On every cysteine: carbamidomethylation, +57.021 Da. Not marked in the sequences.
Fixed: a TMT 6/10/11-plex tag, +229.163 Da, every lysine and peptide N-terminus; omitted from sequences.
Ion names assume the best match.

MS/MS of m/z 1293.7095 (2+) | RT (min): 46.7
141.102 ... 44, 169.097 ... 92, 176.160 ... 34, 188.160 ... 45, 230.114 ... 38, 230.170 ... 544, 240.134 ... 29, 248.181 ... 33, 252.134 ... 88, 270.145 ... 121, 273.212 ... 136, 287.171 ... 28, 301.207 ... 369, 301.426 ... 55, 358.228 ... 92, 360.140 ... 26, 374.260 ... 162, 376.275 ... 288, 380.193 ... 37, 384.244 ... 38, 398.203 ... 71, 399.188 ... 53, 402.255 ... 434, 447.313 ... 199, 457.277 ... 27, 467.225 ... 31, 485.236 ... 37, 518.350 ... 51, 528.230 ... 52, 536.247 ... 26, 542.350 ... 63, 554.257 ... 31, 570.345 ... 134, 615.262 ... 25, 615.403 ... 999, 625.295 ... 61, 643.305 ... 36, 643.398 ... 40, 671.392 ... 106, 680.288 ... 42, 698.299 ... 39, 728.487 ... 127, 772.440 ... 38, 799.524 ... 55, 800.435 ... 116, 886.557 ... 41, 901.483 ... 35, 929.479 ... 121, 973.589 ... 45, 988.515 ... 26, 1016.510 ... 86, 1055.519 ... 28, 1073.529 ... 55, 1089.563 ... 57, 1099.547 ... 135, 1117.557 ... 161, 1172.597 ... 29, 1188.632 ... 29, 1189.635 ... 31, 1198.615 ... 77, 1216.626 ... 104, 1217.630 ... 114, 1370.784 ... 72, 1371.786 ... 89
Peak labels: 376.275 (y1); 447.313 (y2); 518.350 (y3); 615.403 (y4); 728.487 (y5); 799.524 (y6); 886.557 (y7); 973.589 (y8); 1370.784 (y12); 301.207 (b1); 402.255 (b2); 570.345 (b4); 671.392 (b5); 800.435 (b6); 929.479 (b7); 1016.510 (b8); 1117.557 (b9); 1216.626 (b10); 384.244 (b2-H2O); 1099.547 (b9-H2O); 1198.615 (b10-H2O); 273.212 (a1); 374.260 (a2); 542.350 (a4); 643.398 (a5); 772.440 (a6); 901.483 (a7); 988.515 (a8); 1089.563 (a9); 1188.632 (a10); 141.102 (PA-CO internal); 169.097 (PA internal); 230.114 (TQ internal); 240.134 (PAA internal); 252.134 (TPA-H2O internal); 270.145 (TPA internal); 360.140 (TEE internal); 398.203 (PATQ internal); 399.188 (PATE internal); 485.236 (PATQS internal); 528.230 (PATEE internal); 615.262 (PATEES internal); 230.170 (whole tag); 1189.635 (a10 13C); 1217.630 (b10 13C); 1371.786 (y12 13C)
Putative peptide: ATPATEESTVPATQSSALPAAK
How sure: confident, 99%
Modifications: only the fixed ones
Theoretical neutral mass: 2585.3954 Da
Error: +3.5 ppm
Share of listed intensity explained: 89%
Protein: CaM kinase-like vesicle-associated protein (Camkv, Q3UHL1)
Position in protein: 445-466
Protein's organism: Mus musculus
Neutral mass: 2585.404 Da

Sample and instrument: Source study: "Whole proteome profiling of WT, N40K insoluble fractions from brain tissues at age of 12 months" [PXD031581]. Species sampled: Mus musculus. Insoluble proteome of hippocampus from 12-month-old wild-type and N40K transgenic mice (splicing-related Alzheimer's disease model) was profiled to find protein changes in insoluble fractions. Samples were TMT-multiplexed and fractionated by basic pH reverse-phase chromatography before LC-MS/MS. Conditions of this sample: run type: fraction series; material: hippocampus; time: 12 months of age; extract: RIPA-insoluble fraction (8 M urea, 2% SDS); tmt mix: wild type and N40K transgenic; fraction: 35. The digestion used trypsin. Acquired on Q Exactive HF with HCD.